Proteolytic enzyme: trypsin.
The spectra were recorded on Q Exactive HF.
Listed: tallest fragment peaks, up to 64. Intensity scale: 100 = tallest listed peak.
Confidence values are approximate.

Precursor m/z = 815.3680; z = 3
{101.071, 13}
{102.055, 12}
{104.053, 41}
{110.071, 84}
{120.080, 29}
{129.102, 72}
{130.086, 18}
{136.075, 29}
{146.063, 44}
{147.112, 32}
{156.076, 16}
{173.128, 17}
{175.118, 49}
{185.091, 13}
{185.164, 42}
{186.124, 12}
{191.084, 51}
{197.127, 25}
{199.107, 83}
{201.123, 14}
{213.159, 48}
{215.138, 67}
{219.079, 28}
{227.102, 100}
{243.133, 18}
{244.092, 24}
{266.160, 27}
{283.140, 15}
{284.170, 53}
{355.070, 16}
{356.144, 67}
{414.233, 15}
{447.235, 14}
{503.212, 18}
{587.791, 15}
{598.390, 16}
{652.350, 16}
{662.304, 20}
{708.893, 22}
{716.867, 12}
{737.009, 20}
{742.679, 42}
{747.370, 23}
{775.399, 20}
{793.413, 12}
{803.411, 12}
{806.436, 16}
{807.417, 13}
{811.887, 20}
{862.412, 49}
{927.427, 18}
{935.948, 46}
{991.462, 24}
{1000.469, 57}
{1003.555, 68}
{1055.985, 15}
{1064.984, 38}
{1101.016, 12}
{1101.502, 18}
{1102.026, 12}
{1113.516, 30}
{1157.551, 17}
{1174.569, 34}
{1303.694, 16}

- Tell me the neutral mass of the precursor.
  2443.082 Da, the result of (m/z minus 1.00728) times 3.

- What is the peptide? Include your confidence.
  MSPEEFTEIMNQREQFYHK
Posterior probability: 0.99

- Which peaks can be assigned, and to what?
  101.071,imm. Q
102.055,imm. E
104.053,imm. M
110.071,imm. H
120.080,imm. F
129.102,y1-H2O
130.086,y1-NH3
136.075,imm. Y
147.112,y1
191.084,a2
219.079,b2
266.160,y2-H2O
284.170,y2
356.144,internal PEE
447.235,y3
503.212,internal PEEF
742.679,y17^3
747.370,y11^2
811.887,y12^2
862.412,y13^2
927.427,y14-NH3^2
935.948,y14^2
991.462,y15-H2O^2
1000.469,y15^2
1055.985,y16-H2O^2
1064.984,y16^2
1113.516,y17^2